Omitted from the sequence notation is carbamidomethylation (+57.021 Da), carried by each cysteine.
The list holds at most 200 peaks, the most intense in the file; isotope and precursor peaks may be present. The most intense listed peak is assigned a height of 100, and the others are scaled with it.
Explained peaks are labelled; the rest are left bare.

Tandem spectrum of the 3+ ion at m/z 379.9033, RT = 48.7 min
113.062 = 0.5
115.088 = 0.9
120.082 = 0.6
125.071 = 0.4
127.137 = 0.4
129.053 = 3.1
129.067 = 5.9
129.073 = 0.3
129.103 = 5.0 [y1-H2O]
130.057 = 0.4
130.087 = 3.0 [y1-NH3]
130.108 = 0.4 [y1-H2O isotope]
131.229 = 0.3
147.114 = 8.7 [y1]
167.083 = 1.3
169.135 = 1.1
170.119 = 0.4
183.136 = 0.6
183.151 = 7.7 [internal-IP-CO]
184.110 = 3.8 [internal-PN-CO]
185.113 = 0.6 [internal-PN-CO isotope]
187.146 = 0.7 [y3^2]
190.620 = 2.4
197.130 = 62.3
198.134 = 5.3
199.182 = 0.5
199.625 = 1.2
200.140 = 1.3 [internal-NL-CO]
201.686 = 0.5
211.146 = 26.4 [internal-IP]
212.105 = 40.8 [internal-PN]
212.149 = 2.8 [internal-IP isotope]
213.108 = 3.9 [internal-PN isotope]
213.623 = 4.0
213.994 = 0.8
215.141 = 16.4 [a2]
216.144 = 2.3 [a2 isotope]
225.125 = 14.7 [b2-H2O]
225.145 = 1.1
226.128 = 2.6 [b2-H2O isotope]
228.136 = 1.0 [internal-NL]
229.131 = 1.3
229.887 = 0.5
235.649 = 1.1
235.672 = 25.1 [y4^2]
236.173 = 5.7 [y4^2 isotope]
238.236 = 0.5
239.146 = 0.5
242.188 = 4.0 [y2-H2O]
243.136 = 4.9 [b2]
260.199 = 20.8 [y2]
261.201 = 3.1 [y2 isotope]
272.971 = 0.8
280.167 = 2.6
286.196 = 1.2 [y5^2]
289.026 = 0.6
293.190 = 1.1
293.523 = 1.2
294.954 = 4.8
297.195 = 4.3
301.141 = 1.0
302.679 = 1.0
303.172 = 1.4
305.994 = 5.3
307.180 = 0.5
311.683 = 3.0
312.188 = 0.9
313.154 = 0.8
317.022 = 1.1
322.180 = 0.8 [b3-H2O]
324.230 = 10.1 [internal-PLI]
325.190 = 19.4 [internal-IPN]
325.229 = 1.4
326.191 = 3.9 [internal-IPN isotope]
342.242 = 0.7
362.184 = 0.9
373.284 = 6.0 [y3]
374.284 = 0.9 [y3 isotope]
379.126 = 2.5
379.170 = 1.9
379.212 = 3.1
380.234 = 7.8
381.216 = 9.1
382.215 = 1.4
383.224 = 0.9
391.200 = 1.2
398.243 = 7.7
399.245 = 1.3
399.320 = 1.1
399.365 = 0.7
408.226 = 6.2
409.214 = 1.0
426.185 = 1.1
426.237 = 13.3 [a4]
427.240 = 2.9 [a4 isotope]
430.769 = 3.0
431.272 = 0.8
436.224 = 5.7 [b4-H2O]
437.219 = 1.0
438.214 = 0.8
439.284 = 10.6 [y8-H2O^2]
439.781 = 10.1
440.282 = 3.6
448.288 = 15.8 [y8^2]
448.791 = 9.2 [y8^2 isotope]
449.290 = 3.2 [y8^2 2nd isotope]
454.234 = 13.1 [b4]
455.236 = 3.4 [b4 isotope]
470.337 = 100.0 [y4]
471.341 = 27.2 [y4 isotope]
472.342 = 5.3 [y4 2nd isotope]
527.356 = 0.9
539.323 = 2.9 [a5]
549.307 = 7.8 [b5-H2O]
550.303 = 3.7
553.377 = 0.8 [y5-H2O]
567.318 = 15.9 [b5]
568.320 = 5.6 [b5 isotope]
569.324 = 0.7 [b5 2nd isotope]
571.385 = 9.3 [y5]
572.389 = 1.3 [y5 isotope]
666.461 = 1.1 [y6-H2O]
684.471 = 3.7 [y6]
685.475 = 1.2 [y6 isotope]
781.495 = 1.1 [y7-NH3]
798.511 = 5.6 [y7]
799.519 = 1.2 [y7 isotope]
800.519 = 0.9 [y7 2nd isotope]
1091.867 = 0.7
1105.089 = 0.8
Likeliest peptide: EIPNLTPLIK - high
Formula: C53H92N12O15
Monoisotopic mass: 1136.6805 Da
Mass error: +6.6 ppm
From protein: Leucine-rich repeat-containing protein 4C (LRRC4C, Q9HCJ2)

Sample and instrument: The sample was obtained from Homo sapiens. Proteolysis was carried out with trypsin. Spectra were acquired by HCD fragmentation.